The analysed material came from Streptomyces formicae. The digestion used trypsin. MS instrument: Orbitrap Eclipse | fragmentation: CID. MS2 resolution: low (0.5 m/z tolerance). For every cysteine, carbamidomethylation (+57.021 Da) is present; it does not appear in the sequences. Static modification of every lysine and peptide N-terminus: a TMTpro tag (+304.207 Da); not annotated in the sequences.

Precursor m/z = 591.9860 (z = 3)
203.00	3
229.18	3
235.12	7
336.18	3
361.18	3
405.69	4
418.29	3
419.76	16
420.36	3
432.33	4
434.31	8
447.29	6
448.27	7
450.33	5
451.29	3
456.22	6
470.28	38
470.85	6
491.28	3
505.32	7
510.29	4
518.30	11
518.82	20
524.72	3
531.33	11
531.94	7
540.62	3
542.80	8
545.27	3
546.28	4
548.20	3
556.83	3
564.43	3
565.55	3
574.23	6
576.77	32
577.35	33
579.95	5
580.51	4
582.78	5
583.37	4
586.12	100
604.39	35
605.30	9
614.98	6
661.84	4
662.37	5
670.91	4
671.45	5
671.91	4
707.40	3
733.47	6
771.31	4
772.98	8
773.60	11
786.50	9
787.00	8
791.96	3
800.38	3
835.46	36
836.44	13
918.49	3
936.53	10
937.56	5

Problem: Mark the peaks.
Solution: 419.76: b5++; 434.31: b1; 470.28: b6++; 505.32: b2; 518.82: b7++; 576.77: y9-H2O++; 604.39: b3; 605.30: b3 isotope; 670.91: y11++; 835.46: y6; 836.44: y6 isotope; 936.53: y7; 937.56: y7 isotope

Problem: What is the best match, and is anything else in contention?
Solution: EAVPHTPVWFMR (confidence 99%)